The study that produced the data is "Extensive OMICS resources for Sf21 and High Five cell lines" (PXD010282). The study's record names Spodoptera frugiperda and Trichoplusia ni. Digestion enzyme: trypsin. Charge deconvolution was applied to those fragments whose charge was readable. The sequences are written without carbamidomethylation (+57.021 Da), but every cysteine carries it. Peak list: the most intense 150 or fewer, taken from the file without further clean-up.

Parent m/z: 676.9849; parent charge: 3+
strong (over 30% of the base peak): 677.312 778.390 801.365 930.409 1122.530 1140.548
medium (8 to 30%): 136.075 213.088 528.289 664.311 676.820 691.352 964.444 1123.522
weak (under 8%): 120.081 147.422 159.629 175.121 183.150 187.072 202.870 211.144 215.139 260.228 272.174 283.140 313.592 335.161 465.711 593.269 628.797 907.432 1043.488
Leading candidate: YNTPGQFVSAGESYGQAPR (prob. 0.90)
Molecular formula: C89H129N25O30 | Bond coverage: 8 of 18 | From protein: Double-stranded RNA-specific editase 1-like isoform X3 (LOC113501977, A0A7E5WFC7) | Residues: 15-33 | Taxon: Trichoplusia ni | Measured neutral mass: 2027.933 Da | Stretches of unproven order: Y1-V8, S9-A10, G15-A17
Peaks accounted for: 175.12 (y(1)), 272.17 (y(2)), 528.29 (y(5)), 691.35 (y(6)), 778.39 (y(7)), 964.44 (y(9)), 907.43 (b(8)), 1122.53 (b(11)), 283.14 (int. PGQ), 120.08 (imm F), 136.08 (imm Y)